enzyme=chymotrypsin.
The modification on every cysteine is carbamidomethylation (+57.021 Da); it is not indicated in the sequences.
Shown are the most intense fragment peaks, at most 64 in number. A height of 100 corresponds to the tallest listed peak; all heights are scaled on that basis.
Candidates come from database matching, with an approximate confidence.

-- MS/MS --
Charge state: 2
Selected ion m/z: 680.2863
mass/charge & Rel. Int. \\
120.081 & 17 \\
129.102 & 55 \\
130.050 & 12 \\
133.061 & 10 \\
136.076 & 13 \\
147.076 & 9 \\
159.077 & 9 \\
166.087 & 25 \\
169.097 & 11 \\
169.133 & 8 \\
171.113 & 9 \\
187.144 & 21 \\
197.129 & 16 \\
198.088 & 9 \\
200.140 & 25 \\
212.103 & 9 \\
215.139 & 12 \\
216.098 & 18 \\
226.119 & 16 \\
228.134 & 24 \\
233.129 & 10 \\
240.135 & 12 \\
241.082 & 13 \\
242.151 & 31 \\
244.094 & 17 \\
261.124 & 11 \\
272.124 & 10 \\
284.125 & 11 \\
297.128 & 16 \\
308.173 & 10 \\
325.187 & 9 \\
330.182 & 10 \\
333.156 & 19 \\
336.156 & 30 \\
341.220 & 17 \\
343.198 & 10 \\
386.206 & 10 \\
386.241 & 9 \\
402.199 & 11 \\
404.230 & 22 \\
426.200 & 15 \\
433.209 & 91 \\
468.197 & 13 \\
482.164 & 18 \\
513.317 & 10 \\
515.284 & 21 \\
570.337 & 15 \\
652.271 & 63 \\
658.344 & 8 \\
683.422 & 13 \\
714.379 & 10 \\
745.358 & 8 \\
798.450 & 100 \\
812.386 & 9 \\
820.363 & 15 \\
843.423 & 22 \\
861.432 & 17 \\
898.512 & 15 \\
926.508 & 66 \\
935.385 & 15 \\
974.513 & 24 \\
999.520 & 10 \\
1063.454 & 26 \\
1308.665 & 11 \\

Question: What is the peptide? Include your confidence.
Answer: VAHNDDPADQMF
Estimated confidence: very high

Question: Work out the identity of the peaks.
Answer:
mz,ion
120.081,imm F
166.087,y(1)
171.113,b(2)
297.128,y(2)
308.173,b(3)
468.197,b(9)²⁺
652.271,b(6)
820.363,b(8)
935.385,b(9)
1063.454,b(10)

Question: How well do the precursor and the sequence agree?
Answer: The expected m/z is 680.2853, making the error +1.4 ppm.